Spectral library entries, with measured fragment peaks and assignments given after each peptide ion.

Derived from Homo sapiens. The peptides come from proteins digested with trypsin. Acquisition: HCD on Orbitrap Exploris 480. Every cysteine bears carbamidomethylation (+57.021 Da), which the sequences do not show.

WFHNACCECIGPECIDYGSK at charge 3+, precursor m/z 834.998
127.086|10[int. GP-CO]  133.043|34[C(cam) immonium]  155.081|9[int. GP]  159.091|12[W immonium]  227.102|10[b3-H2O^2]
227.675|11  246.126|11  284.124|8[b4-H2O^2]  290.079|9[int. CE]  291.165|13[y3]
450.111|7[int. CCE]  454.227|29[y4]  471.214|10[b3]  488.684|9[b7^2]  534.735|46[y9^2]
553.201|16[b8^2]  561.715|14  563.246|38[y10^2]  569.255|20[y5]  587.713|18
619.216|9  633.214|12[b9^2]  633.712|14[b9^2 isotope]  656.295|15[b5]  682.335|13[y6]
683.351|8  814.918|17  816.324|13[b6]  842.369|30[y7]  872.478|8
971.411|19[y8]  1068.457|58[y9]  1105.404|24[b8]  1107.459|9[y10-H2O]  1125.485|100[y10]
1174.424|11  1238.576|15[y11]  1265.435|24[b9]  1378.503|13[b10]  1436.516|9
Est. probability: 99%

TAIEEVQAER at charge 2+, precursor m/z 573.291
129.102|6  130.086|5  136.075|66  145.096|33[a2]  147.112|11
157.133|4  173.091|41[b2]  175.118|10[y1]  193.096|5  196.143|4
215.138|9[int. IE-CO]  221.091|10  224.138|4  241.153|5  243.133|13[int. IE]
278.112|4  278.152|6  286.175|10[b3]  372.175|5[int. IEE]  375.196|12[y3]
381.137|3  415.215|5[b4]  487.249|6[y8^2]  488.245|6  503.254|20[y4]
602.323|26[y5]  706.363|5  707.363|6  731.364|53[y6]  842.395|10[y7-H2O]
843.388|4  860.407|100[y7]  867.388|5  922.388|8  923.406|8
924.408|17  973.490|43[y8]  980.434|8  981.431|37  1044.523|4[y9]
Est. probability: 99%

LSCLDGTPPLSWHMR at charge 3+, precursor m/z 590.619
120.081|7  133.042|16[C(cam) immonium]  136.075|4  155.117|6  173.129|7[a2]
183.149|4  201.123|9[b2]  227.672|5  231.097|5  244.163|4
246.128|12  248.069|7[int. SC]  267.134|5  270.143|5  343.141|12[b3-H2O]
361.155|6[b3]  389.147|6[int. CLD]  427.516|6  427.854|7  443.521|5
463.737|9[y7^2]  512.261|100[y8^2]  542.236|5  628.338|5  629.294|7[y4]
631.770|5  639.810|4[y11-H2O^2]  640.775|6  649.314|6  716.328|13[y5]
717.322|5  720.357|6  730.328|4  765.386|6  829.409|10[y6]
849.393|6  926.465|28[y7]  948.456|6  1023.517|33[y8]  1083.462|6
Est. probability: 99%

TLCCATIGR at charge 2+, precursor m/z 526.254
110.071|10  111.604|5  116.071|5  120.081|16  129.102|21
130.085|7  133.043|29[C(cam) immonium]  136.075|19  147.112|10  175.118|12[y1]
182.082|6  187.125|9  187.144|81[a2]  189.829|6  209.104|11
215.139|15[b2]  227.670|13  232.140|11[y2]  239.103|6  345.225|10[y3]
410.177|5[y7-H2O^2]  419.189|25[y7^2]  446.270|12[y4]  457.715|6  517.311|27[y5]
545.333|8  615.810|12  620.313|6  677.335|48[y6]  708.401|11
837.368|100[y7]
Est. probability: 99%

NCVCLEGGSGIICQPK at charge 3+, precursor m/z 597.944
120.080|17  129.102|13[y1-H2O]  132.077|9  136.075|13  143.117|13
147.112|19[y1]  175.118|11  199.181|10  215.138|15[int. LE-CO]  243.133|23[int. LE]
244.164|33[y2]  246.180|45  275.079|19[b2]  283.141|16  322.187|10
323.172|13[y5^2]  372.176|9  374.148|13[b3]  380.195|10  523.773|12
532.252|48[y4]  534.176|22[b4]  547.303|15  568.309|15  645.336|100[y5]
647.266|9[b5]  681.333|26  685.390|10  710.416|14  721.385|14
758.423|14[y6]  775.410|10  815.442|28[y7]  836.396|11  896.422|9
949.494|43  952.535|13  980.491|9  983.452|12  1016.503|11[y10]
Est. probability: 99%